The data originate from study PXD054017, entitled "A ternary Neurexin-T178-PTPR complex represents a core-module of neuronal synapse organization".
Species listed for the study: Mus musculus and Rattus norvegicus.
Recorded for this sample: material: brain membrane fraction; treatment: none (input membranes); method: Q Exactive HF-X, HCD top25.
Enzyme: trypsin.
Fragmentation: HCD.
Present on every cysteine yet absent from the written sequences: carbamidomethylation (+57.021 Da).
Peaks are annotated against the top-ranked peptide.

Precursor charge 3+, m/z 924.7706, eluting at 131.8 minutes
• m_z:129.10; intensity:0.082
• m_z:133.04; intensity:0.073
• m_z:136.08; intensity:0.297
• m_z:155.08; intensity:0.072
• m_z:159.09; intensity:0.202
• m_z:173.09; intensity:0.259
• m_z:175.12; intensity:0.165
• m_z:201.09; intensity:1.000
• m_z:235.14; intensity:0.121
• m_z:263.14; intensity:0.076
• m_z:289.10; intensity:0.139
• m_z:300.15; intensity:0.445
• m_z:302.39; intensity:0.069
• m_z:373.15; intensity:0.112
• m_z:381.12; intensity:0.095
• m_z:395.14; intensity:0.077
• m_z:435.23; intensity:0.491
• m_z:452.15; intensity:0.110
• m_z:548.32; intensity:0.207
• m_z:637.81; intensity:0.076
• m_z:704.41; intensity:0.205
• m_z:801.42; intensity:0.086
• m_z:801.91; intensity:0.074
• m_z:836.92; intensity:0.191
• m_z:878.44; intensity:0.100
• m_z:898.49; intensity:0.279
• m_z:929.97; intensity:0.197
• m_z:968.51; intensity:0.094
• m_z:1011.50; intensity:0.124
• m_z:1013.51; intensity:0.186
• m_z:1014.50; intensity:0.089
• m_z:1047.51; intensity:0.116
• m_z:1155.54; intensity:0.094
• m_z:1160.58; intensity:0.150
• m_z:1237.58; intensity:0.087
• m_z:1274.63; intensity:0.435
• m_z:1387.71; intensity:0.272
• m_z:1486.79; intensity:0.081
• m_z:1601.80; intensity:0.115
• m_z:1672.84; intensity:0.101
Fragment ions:
- immonium C(cam), 133.04
- immonium Y, 136.08
- immonium W, 159.09
- a2, 173.09
- y1, 175.12
- b2, 201.09
- int VY-CO, 235.14
- int VY, 263.14
- int GCA, 289.10
- b3, 300.15
- int WAD, 373.15
- int YGC, 381.12
- int CAY, 395.14
- y3, 435.23
- int YGCA, 452.15
- y4, 548.32
- y11++, 637.81
- y6, 704.41
- y15++, 836.92
- y8, 898.49
- y16++, 929.97
- y17++, 1011.50
- y9, 1013.51
- y9 isotope, 1014.50
- y20++, 1155.54
- y10, 1160.58
- y11, 1274.63
- y12, 1387.71
- y14, 1601.80
- y15, 1672.84
Interpretation: AEVYGCAYWADVINFDGHGVLPYR
Probability: 0.99
Not ruled out: none found
Modified residues: only the fixed ones | Formula: C128H178N32O36S | Calculated monoisotopic mass: 2771.2802 Da | Explained intensity: 88% | Bonds covered: 16 of 23 | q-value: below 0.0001 | Neutral mass: 2771.290 Da